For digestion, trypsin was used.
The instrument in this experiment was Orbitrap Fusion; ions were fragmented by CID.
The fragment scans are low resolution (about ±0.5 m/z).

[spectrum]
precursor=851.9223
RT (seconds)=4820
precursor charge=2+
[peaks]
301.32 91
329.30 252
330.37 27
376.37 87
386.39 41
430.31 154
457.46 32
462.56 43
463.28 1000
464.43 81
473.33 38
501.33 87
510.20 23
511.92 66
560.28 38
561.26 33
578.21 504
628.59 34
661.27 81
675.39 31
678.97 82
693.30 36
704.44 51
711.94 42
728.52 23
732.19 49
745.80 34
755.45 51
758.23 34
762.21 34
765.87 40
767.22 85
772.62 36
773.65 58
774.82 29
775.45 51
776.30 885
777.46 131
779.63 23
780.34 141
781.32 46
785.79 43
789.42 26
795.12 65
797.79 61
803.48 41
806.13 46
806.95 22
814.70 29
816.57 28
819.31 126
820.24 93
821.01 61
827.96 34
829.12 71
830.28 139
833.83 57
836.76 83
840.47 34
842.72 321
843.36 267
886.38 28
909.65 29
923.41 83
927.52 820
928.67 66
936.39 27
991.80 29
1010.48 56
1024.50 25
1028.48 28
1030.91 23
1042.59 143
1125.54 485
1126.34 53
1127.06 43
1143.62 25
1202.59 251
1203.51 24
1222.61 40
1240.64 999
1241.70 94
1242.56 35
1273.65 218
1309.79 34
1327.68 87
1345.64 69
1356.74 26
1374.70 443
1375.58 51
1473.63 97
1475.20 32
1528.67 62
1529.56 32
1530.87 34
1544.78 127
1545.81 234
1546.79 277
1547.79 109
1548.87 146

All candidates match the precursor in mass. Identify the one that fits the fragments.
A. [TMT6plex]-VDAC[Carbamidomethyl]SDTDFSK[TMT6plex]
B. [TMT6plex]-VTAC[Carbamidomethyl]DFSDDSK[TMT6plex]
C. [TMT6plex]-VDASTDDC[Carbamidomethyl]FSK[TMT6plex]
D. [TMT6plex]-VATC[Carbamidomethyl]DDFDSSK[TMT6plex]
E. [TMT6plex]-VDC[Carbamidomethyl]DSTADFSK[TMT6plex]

The peptide is [TMT6plex]-VTAC[Carbamidomethyl]DFSDDSK[TMT6plex] (B).

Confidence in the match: 99%
Annotation: y1 at 376.37; y2 at 463.28; y3 at 578.21; y4 at 693.30; y5 at 780.34; y6 at 927.52; y7 at 1042.59; y8 at 1202.59; y9 at 1273.65; y10 at 1374.70; b1 at 329.30; b2 at 430.31; b3 at 501.33; b4 at 661.27; b5 at 776.30; b6 at 923.41; b7 at 1010.48; b8 at 1125.54; b9 at 1240.64; b10 at 1327.68; y3-H2O at 560.28; y4-H2O at 675.39; y7-H2O at 1024.50; y10-H2O at 1356.74; y10-H2O²⁺ at 678.97; b9-H2O at 1222.61; a1 at 301.32; a3 at 473.33; precursor-H2O²⁺ at 842.72; b5+i at 777.46; y5+i at 781.32; y6+i at 928.67; y8+i at 1203.51; b9+i at 1241.70; y10+i at 1375.58